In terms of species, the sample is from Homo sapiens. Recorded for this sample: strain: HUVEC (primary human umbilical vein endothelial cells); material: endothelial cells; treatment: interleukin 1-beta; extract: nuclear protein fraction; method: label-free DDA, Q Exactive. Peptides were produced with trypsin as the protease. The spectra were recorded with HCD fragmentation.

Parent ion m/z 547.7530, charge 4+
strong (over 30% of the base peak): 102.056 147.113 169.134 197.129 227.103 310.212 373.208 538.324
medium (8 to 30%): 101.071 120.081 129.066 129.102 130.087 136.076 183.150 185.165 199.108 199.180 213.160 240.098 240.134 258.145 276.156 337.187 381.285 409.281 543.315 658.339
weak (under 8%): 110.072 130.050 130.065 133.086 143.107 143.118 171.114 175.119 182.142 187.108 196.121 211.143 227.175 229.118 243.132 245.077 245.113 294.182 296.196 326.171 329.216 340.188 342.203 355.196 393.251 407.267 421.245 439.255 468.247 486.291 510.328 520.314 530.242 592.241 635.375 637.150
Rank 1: PVIVEPMEQ[Deamidated]FDDEDGLPEK (0.70) or PVIVEPMEQFDDEDGLPEK as its M+1 isotope (0.25)
A deamidated peptide is hard to tell from a heavier isotope of the unmodified one.
Protein: Paraspeckle component 1 (PSPC1, Q8WXF1)
Species: Homo sapiens
Annotated peaks (best match): b_2+ 197.13, y_3+ 373.21, a_2+ 169.13, b_3+ 310.21, imm E 102.06, internal EP 227.10, y_1+ 147.11, b_5+ 538.32, y_1-H2O+ 129.10, internal EP-CO 199.11, b_4+ 409.28, y_2-H2O+ 258.15, y_1-NH3+ 130.09, imm F 120.08, y_2+ 276.16, internal VI-CO 185.17, internal LP-CO 183.15, y_5+ 543.32, internal VI 213.16, a_4+ 381.29, y_6+ 658.34, internal GL-CO 143.12, b_6+ 635.38, internal VE 229.12, internal IVEP 439.26, internal LP 211.14, a_5+ 510.33, y_3++ 187.11, internal LPE 340.19, y_3-H2O+ 355.20, internal VEP 326.17, internal IVE 342.20, internal GL 171.11, internal DE 245.08, b_5-H2O+ 520.31, y_4+ 486.29